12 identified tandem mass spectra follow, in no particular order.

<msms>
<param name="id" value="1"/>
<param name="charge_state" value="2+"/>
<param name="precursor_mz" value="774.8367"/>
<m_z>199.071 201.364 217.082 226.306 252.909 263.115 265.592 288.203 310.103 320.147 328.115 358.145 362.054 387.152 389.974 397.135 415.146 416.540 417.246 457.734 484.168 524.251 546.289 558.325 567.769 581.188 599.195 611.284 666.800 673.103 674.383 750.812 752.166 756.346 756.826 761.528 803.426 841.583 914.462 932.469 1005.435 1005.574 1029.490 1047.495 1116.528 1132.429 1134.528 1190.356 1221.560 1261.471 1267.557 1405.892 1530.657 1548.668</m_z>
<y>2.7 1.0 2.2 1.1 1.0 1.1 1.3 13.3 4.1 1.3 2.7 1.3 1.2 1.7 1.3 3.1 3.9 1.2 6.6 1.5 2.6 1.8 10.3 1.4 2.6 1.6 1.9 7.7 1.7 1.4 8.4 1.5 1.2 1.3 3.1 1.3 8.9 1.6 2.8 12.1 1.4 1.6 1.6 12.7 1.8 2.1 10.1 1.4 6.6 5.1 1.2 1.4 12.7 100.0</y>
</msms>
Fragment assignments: precursor (1548.668), y2 (288.203), y8 (1047.495), y7 (932.469), y4 (546.289), y9 (1134.528), y6 (803.426), y5 (674.383), y10(2+) (611.284), y3 (417.246), y10 (1221.560), b11 (1261.471), b3-18 (310.103), b4 (415.146), b4-18 (397.135), y7-18 (914.462), b2 (199.071), b3 (328.115), y9(2+) (567.769), b5-18 (484.168), internal-SE (217.082), b10 (1132.429), b6-18 (599.195), y9-18 (1116.528), y8(2+) (524.251), a4 (387.152), y11-18(2+) (666.800), y8-18 (1029.490), y7-18(2+) (457.734)
Call: (pyro)-QSESSDEEKEELR
Assignment confidence: 0.99
Close rivals: none close
Mods: cyclisation to pyroglutamate on the N-terminus
Chemical formula: C61H97N17O30
Explained intensity: 84%
Cleavages seen: 10 of 12
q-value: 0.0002
Protein: Mitochondrial intermembrane space import and assembly protein 40 (MIA40, P36046)
Precursor neutral mass: 1547.659 Da

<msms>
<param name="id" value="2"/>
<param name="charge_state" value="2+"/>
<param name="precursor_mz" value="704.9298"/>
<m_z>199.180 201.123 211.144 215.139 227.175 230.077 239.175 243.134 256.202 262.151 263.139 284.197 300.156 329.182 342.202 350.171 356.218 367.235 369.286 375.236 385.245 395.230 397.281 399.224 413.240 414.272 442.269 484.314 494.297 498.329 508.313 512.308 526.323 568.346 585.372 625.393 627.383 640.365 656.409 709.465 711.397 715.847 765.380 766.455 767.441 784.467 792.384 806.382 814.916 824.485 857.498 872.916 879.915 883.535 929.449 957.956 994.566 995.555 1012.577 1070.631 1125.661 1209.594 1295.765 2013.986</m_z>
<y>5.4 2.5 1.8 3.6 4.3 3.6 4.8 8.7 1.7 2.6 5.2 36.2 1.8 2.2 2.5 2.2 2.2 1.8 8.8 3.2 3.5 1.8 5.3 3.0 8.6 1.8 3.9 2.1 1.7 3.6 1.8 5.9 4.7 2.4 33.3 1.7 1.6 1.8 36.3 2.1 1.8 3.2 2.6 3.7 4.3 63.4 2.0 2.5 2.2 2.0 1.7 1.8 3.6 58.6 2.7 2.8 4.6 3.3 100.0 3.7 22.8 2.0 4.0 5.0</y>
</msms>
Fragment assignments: b3 (284.197), y11 (1125.661), a2 (199.180), b2 (227.175), y13 (1295.765), b6 (568.346), y8-17 (824.485), a3 (256.202)
Call: IIGAVNTVIPLGNK
Assignment confidence: 0.90
Close rivals: none close
Mods: none
Chemical formula: C64H113N17O18
Explained intensity: 15%
Cleavages seen: 4 of 13
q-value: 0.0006
Protein: Pentafunctional AROM polypeptide (ARO1, A6ZY89)
Precursor neutral mass: 1407.845 Da

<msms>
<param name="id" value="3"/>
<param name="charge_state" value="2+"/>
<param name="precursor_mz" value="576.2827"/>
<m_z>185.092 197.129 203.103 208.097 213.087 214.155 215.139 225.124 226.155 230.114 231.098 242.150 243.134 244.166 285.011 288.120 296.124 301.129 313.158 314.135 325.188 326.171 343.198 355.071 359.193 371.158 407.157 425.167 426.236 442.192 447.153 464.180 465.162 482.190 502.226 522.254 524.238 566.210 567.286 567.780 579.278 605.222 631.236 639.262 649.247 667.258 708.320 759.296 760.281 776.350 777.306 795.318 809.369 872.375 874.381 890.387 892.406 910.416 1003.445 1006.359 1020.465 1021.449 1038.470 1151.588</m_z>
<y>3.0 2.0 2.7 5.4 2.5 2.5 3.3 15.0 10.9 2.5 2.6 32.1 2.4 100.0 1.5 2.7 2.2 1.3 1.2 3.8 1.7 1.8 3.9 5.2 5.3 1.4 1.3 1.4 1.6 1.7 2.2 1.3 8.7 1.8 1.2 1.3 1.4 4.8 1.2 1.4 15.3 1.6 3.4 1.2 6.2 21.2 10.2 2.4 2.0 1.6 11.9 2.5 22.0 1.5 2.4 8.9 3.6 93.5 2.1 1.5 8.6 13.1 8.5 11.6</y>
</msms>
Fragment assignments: y2 (244.166), y8 (910.416), b2 (242.150), y7 (809.369), y5 (579.278), b2-17 (225.124), y9-17 (1021.449), y2-18 (226.155), y6 (708.320), b8-18 (890.387), internal-EGYD (465.162), y9-18 (1020.465), y9 (1038.470), y3 (359.193), b3 (343.198), y8-18 (892.406), internal-DP-28 (185.092), internal-TEG (288.120), internal-TT (203.103), internal-TE (231.098), internal-QT (230.114), internal-DP (213.087), a2 (214.155), b3-17 (326.171), b3-18 (325.188), b4-18 (426.236), b7-17 (776.350), y4 (522.254)
Call: IQTTEGYDPK
Assignment confidence: 0.99
Close rivals: none close
Mods: none
Chemical formula: C50H78N12O19
Explained intensity: 76%
Cleavages seen: 8 of 9
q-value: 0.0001
Protein: DNA-directed RNA polymerase II subunit RPB11 (RPB11, P38902)
Precursor neutral mass: 1150.551 Da

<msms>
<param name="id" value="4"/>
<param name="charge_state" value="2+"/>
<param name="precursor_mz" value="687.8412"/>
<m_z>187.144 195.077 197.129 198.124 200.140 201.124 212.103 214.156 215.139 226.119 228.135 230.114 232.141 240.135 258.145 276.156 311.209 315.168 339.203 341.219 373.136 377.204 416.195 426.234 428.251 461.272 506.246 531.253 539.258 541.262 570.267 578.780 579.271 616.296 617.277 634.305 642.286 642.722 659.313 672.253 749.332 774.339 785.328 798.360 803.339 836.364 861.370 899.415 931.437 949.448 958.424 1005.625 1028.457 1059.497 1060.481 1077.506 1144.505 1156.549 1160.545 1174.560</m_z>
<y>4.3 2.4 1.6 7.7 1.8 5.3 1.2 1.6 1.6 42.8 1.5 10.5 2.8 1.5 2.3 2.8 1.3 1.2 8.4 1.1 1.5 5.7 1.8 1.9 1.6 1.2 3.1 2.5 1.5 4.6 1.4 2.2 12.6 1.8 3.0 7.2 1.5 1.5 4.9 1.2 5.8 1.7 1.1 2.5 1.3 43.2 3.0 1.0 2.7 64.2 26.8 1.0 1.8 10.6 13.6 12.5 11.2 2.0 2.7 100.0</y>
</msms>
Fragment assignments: y10 (1174.560), y8 (949.448), y7 (836.364), internal-PQ (226.119), y9-17 (1060.481), y10-17(2+) (579.271), y9 (1077.506), y9-18 (1059.497), internal-PQI (339.203), internal-PQ-28 (198.124), y5 (634.305), y6 (749.332), y3 (377.204), b2 (201.124), internal-PQISD (541.262), y4 (506.246), y5-17 (617.277), y2 (276.156), y8-18 (931.437), y2-18 (258.145), y10-18(2+) (578.780), y10-18 (1156.549), b4 (426.234), y5-18 (616.296), internal-VP (197.129), internal-DQE (373.136), y9(2+) (539.258)
Call: TVPQISDQETEK
Assignment confidence: 0.99
Close rivals: none close
Mods: none
Chemical formula: C57H95N15O24
Explained intensity: 78%
Cleavages seen: 9 of 11
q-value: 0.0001
Precursor neutral mass: 1373.668 Da

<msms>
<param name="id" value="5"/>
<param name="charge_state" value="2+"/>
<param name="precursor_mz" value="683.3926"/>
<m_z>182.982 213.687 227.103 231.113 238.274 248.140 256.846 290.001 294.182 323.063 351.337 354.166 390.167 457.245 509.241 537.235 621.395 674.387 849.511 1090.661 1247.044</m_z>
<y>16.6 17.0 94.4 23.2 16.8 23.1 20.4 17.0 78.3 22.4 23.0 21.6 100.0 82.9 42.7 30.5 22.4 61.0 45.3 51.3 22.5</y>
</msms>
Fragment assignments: y2 (294.182), precursor-18(2+) (674.387), y9 (1090.661), y7 (849.511), a2 (248.140), y5 (621.395)
Call: QFLQDLLTLFK
Assignment confidence: 0.90
Close rivals: none close
Mods: none
Chemical formula: C66H104N14O17
Explained intensity: 34%
Cleavages seen: 4 of 10
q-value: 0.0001
Protein: Vacuole morphology and inheritance protein 14 (VAC14, Q06708)
Precursor neutral mass: 1364.771 Da

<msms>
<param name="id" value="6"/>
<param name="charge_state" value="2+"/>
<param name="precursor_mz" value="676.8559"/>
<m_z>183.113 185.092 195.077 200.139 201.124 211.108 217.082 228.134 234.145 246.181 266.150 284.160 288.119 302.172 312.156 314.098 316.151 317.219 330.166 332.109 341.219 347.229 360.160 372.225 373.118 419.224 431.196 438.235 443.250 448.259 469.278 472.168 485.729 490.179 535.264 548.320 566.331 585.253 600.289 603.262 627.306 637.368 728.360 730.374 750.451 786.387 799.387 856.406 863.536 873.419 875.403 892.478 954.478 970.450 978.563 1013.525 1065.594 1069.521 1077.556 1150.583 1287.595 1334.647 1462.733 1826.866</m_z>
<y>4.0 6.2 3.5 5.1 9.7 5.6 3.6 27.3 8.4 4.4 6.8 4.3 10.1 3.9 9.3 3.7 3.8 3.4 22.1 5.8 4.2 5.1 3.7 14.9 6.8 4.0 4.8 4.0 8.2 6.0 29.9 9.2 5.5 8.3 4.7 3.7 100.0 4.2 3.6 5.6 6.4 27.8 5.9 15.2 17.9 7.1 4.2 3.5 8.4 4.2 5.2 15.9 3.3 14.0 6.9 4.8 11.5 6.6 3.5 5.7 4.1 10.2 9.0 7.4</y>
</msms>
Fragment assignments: y5 (566.331), y4 (469.278), y6 (637.368), y7 (750.451), y3 (372.225), y10 (1065.594), b3 (288.119), b5-18 (472.168), y8 (863.536), b5 (490.179), y9 (978.563), internal-APP (266.150), internal-ESD (332.109), b6 (603.262), b6-18 (585.253), internal-SDI (316.151), internal-ESD-18 (314.098), internal-ES (217.082)
Call: SAESDILAPPPQK
Assignment confidence: 0.99
Close rivals: none close
Mods: none
Chemical formula: C59H97N15O21
Explained intensity: 47%
Cleavages seen: 8 of 12
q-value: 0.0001
Protein: GRASP65 homolog protein 1 (GRH1, Q04410)
Precursor neutral mass: 1351.697 Da

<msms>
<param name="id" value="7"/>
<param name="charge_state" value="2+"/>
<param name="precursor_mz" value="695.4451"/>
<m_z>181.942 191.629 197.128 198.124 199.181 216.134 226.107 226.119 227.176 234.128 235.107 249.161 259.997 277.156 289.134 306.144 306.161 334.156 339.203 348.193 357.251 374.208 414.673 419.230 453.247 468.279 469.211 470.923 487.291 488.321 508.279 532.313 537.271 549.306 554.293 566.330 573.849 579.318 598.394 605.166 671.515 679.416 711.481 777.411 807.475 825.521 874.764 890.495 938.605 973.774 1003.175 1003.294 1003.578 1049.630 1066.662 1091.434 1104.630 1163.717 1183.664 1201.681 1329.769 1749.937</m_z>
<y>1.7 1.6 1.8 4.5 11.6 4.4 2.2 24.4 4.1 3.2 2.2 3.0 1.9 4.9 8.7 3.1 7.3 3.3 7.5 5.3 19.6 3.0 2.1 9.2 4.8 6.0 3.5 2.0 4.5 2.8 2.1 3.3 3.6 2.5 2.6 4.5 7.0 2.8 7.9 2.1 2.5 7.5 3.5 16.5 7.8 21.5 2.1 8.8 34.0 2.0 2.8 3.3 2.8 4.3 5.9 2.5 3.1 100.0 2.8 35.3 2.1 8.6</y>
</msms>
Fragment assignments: y10 (1163.717), y8 (938.605), internal-PQ (226.119), y7 (825.521), y3 (357.251), a2 (199.181), y5 (598.394), internal-LPQ (339.203), b6 (679.416), y10-17(2+) (573.849), y4-17 (468.279), y9 (1066.662), internal-PQIN (453.247), internal-PQINI (566.330), internal-PQ-28 (198.124), y9-17 (1049.630), b2 (227.176), y6 (711.481)
Call: LLPQINILQPIK
Assignment confidence: 0.99
Close rivals: none close
Mods: none
Chemical formula: C66H116N16O16
Explained intensity: 58%
Cleavages seen: 7 of 11
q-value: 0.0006
Protein: DNA-directed RNA polymerases I and III subunit RPAC1 (RPC40, P07703)
Precursor neutral mass: 1388.876 Da

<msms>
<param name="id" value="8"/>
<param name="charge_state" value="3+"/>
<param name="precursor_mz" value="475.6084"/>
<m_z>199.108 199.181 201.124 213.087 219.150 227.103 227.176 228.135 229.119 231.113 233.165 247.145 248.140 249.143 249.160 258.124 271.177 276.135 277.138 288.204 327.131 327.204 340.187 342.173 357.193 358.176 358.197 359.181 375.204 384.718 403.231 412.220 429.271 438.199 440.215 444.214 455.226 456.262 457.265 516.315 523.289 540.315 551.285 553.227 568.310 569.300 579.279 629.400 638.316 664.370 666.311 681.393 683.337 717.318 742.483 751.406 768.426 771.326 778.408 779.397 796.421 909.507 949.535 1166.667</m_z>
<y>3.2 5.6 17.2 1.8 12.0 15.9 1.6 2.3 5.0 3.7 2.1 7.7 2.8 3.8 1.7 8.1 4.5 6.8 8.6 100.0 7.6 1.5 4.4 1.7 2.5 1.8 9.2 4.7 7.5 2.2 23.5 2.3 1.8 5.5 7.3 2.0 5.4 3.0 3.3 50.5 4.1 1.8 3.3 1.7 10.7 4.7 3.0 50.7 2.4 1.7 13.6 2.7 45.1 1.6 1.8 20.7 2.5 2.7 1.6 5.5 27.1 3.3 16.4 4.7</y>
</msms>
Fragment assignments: y2 (288.204), y5 (629.400), y4 (516.315), b6 (683.337), b7 (796.421), y3 (403.231), a2 (201.124), b6-17 (666.311), internal-PDN (327.131), internal-PDNI (440.215), internal-IL-28 (199.181), b7-17 (779.397), internal-KPDN (455.226), b2 (229.119), b5 (569.300), y2-17 (271.177), b3-17 (340.187), b5-18 (551.285), b8 (909.507), a7 (768.426), internal-NI (228.135), y6 (742.483), internal-PD (213.087), b6(2+) (342.173), internal-IL (227.176), b7-18 (778.408)
Call: DIKPDNILIDIR
Assignment confidence: 0.99
Close rivals: none close
Mods: none
Chemical formula: C63H109N17O20
Explained intensity: 67%
Cleavages seen: 7 of 11
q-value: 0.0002
Protein: Serine/threonine-protein kinase CBK1 (CBK1, P53894)
Precursor neutral mass: 1423.803 Da

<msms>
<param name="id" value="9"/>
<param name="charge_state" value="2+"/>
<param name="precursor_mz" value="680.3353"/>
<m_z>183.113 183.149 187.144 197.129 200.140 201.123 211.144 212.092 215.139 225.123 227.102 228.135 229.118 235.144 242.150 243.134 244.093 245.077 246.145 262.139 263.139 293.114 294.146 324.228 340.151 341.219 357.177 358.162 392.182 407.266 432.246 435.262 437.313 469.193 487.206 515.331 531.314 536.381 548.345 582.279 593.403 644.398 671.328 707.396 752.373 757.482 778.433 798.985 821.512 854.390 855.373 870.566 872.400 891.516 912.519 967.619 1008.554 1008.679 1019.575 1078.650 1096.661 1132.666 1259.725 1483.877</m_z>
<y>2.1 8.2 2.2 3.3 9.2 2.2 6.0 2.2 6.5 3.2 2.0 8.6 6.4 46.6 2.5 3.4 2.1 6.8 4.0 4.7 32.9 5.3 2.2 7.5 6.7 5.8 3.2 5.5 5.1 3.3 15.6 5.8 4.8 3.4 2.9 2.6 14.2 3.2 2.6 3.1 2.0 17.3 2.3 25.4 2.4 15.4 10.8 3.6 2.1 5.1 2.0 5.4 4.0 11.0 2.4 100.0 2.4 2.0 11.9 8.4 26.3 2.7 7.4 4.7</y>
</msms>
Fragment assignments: y2-18 (228.135), b3-18 (340.151), a2 (215.139), y2-17 (229.118), b3 (358.162), b8-18 (854.390), y2 (246.145), b8 (872.400), b2 (243.134), b4-18 (469.193), b2-18 (225.123), y3-18 (357.177), b5-18 (582.279), b4 (487.206), b6 (671.328), b8-17 (855.373)
Call: ELDEIANSLENL
Assignment confidence: 0.90
Close rivals: none close
Mods: none
Chemical formula: C57H94N14O24
Explained intensity: 13%
Cleavages seen: 6 of 11
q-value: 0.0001
Protein: Tropomyosin-2 (TPM2, P40414)
Precursor neutral mass: 1358.656 Da

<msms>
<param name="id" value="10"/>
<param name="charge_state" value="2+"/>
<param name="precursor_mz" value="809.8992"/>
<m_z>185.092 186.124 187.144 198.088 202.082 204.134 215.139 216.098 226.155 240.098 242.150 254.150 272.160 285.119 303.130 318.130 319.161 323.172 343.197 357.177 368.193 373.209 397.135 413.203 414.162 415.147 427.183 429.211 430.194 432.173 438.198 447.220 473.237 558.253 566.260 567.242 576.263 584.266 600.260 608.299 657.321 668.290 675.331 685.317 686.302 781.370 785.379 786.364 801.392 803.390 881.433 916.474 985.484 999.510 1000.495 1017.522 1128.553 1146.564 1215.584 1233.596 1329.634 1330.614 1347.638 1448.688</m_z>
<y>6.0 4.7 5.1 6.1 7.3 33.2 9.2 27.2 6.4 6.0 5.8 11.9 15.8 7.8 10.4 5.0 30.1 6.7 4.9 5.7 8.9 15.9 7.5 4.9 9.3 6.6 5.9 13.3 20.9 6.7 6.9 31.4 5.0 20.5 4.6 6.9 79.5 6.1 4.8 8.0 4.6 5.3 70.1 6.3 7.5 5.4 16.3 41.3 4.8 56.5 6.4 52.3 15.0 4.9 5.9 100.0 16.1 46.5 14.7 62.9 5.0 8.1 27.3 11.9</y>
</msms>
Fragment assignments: y9 (1017.522), y5 (576.263), y6 (675.331), y11 (1233.596), y7 (803.390), y8 (916.474), y10 (1146.564), y7-17 (786.364), y2 (204.134), y4 (447.220), y3 (319.161), y12 (1347.638), internal-TN (216.098), y4-17 (430.194), y5-18 (558.253), y7-18 (785.379), y10-18 (1128.553), b3 (272.160), y11-18 (1215.584), y4-18 (429.211), y13 (1448.688), b3-18 (254.150), internal-TNS (303.130), internal-LT (215.139), b4-18 (368.193), y12-17 (1330.614), y11-18(2+) (608.299), internal-TNS-18 (285.119), b7-17 (686.302), internal-NS (202.082), internal-TNSE (432.173), b7-18 (685.317), internal-TN-18 (198.088), b6-18 (584.266), y9-17 (1000.495), internal-LQ (242.150), internal-QVE (357.177), internal-LT-28 (187.144), internal-SET (318.130), b5 (473.237), y12-18 (1329.634), internal-TLQ (343.197), y9-18 (999.510), precursor-17(2+) (801.392), y2-18 (186.124), y6-18 (657.321)
Call: GLTNSETLQVEQDGK
Assignment confidence: 0.99
Close rivals: none close
Mods: none
Chemical formula: C66H111N19O28
Explained intensity: 88%
Cleavages seen: 12 of 14
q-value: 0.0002
Protein: ATP-dependent RNA helicase DOB1 (MTR4, P47047)
Precursor neutral mass: 1617.784 Da

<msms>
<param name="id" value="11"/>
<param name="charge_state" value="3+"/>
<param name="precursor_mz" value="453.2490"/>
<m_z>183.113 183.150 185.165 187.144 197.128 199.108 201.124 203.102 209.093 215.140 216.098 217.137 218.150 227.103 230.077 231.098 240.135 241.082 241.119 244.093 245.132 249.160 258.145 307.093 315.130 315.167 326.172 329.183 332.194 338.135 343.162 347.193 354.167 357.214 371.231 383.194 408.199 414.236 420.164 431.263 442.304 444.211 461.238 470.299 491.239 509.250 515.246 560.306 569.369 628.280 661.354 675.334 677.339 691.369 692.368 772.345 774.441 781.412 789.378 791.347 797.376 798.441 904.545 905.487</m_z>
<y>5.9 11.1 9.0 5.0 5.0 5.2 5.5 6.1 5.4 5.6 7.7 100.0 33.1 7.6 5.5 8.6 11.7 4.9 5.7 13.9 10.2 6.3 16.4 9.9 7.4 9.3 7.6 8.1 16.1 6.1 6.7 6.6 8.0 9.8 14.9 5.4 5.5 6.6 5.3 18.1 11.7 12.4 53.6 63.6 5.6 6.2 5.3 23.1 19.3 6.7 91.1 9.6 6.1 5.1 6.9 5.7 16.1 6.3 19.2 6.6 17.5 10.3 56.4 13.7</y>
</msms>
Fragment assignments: b4 (470.299), y4 (461.238), y2 (218.150), y5 (560.306), b5 (569.369), y7 (789.378), b2 (258.145), b3 (371.231), y4-17 (444.211), b2-18 (240.135), a4 (442.304), b7 (798.441), y6 (675.334), y3-18 (329.183), internal-NEA (315.130), internal-VNE (343.162), y3 (347.193), b7-17 (781.412), b2-17 (241.119), y7-17 (772.345), y2-17 (201.124)
Call: KEIVVNDVNEAK
Assignment confidence: 0.99
Close rivals: none close
Mods: none
Chemical formula: C58H100N16O21
Explained intensity: 38%
Cleavages seen: 9 of 11
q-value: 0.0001
Protein: RuvB-like protein 1 (RVB1, Q03940)
Precursor neutral mass: 1356.725 Da

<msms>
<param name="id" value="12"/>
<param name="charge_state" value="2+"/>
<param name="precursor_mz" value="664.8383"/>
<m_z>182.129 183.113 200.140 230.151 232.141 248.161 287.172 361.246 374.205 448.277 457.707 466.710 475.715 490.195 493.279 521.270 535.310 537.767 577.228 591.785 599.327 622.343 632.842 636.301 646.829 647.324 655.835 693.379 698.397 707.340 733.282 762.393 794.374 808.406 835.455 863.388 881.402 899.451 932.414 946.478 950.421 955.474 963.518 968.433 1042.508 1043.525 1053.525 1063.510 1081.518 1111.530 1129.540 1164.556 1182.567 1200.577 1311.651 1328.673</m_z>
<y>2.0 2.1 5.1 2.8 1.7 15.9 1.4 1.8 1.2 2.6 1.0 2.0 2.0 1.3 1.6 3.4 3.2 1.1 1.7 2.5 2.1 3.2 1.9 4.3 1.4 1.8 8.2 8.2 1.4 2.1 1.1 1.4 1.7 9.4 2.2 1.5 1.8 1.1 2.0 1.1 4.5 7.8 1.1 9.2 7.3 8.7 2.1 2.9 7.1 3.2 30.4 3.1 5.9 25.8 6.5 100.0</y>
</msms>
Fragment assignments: precursor (1328.673), y11 (1129.540), y12 (1200.577), y2 (248.161), y8 (808.406), b10 (968.433), precursor-18(2+) (655.835), y7 (693.379), y9 (955.474), y10 (1042.508), b11 (1081.518), b12 (1182.567), b2 (200.140), b10-18 (950.421), b6 (636.301), b5 (521.270), y11-18 (1111.530), y5 (535.310), y6 (622.343), b12-18 (1164.556), b11-18 (1063.510), y2-18 (230.151), y4 (448.277), b12(2+) (591.785), b7 (707.340), a11 (1053.525), b2-17 (183.113), b2-18 (182.129), b10-18(2+) (475.715), b9 (881.402), y3 (361.246), b8 (794.374), a5 (493.279), b9-18 (863.388), b3 (287.172), b4 (374.205)
Call: KASSFDASSSITK
Assignment confidence: 0.99
Close rivals: none close
Mods: none
Chemical formula: C56H93N15O22
Explained intensity: 87%
Cleavages seen: 12 of 12
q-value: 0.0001
Protein: Nucleoporin NUP159 (NUP159, P40477)
Precursor neutral mass: 1327.662 Da

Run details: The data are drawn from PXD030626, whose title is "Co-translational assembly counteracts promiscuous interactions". The sample was sourced from Saccharomyces cerevisiae. Proteins were digested with trypsin. The peptides were measured on Orbitrap Fusion Lumos. The peak lists were processed by MaxQuant, which moves fragments of known charge to their 1+ m/z.